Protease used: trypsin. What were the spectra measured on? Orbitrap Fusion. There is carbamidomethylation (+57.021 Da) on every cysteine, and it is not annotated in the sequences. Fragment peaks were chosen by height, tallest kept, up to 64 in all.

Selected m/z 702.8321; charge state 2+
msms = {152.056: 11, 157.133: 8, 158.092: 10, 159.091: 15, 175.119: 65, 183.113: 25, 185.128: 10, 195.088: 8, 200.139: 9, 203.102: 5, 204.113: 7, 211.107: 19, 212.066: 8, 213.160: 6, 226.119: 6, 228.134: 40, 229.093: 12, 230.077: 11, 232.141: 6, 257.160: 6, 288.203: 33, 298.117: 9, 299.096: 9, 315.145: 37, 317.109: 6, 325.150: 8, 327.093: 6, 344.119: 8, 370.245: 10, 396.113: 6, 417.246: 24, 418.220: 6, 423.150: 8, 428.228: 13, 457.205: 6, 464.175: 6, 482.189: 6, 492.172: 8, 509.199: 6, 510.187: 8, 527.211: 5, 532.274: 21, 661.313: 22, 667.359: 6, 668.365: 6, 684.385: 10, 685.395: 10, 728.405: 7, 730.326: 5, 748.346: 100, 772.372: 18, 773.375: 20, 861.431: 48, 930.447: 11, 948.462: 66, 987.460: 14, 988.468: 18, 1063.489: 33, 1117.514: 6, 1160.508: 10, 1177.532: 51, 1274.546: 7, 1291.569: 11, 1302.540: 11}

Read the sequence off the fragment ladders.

The neutral mass calculated from the precursor m/z 702.8321 and charge 2+ is 1403.650 Da.

y ladder, read from the C-terminal end, beginning with water plus a proton (19.018):
y1 175.119: +156.101 = R
y2 288.203: +113.084 = L/I
y3 417.246: +129.043 = E
y4 532.274: +115.028 = D
y5 661.313: +129.039 = E
y6 748.346: +87.033 = S
y7 861.431: +113.085 = L/I
y8 948.462: +87.031 = S
y9 1063.489: +115.027 = D
y10 1177.532: +114.043 = N
y11 1291.569: +114.037 = N
Delta (MH+ - last y): 113.09 = L/I

b series, read from the N-terminus, beginning at a proton (1.007):
b2 228.134: +227.127 = a gap that fits A + R, or L/I + N, or Q + V (order open)
b4 457.205: +229.071 = a gap that fits D + N (order open)

Result: LNNDSLSEDEIR, 1403.653 Da (calculated). Telling L from I takes more than these masses.

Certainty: secure
Matched peaks: 158.092 y1-NH3, 175.119 y1, 200.139 a2, 211.107 b2-NH3, 228.134 b2, 229.093 int(NN), 230.077 int(ND), 288.203 y2, 299.096 int(NDS-H2O), 317.109 int(NDS), 325.150 b3-NH3, 344.119 int(NND), 417.246 y3, 457.205 b4, 527.211 b5-NH3, 532.274 y4, 661.313 y5, 748.346 y6, 861.431 y7, 930.447 y8-H2O, 948.462 y8, 1063.489 y9, 1160.508 y10-NH3, 1177.532 y10, 1274.546 y11-NH3, 1291.569 y11